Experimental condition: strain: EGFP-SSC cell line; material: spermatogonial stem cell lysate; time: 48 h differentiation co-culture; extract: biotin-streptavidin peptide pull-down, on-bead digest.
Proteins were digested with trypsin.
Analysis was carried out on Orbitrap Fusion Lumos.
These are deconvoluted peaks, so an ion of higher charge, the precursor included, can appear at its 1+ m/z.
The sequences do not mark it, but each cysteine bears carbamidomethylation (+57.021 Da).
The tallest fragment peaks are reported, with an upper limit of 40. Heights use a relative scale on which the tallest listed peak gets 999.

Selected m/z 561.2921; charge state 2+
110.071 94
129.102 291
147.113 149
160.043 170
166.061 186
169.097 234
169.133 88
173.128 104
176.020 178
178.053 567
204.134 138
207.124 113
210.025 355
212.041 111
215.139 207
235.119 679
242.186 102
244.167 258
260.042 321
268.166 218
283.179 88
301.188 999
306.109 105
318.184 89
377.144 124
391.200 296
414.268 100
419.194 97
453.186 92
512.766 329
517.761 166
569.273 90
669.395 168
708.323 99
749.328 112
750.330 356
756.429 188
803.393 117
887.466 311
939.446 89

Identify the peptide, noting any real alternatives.
PHMSPASLPGK
Confidence in the match: 0.99

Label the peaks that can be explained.
110.071 → imm. H
129.102 → y1-H2O
147.113 → y1
169.097 → int PA
204.134 → y2
207.124 → a2
235.119 → b2
268.166 → int LPG
283.179 → y3-H2O
301.188 → y3
414.268 → y4
453.186 → b4
512.766 → y10++
669.395 → y7
708.323 → b7
756.429 → y8
803.393 → b8-H2O
887.466 → y9

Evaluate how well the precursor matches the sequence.
Theoretical m/z 561.2922; mass error -0.2 ppm.

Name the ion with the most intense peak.
What appears at m/z 301.188 is y3, namely the last 3 residues (PGK), charge 1+.

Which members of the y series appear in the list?
y1, y2, y3, y4, y7, y8, y9 and y10.

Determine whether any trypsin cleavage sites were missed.
No, none.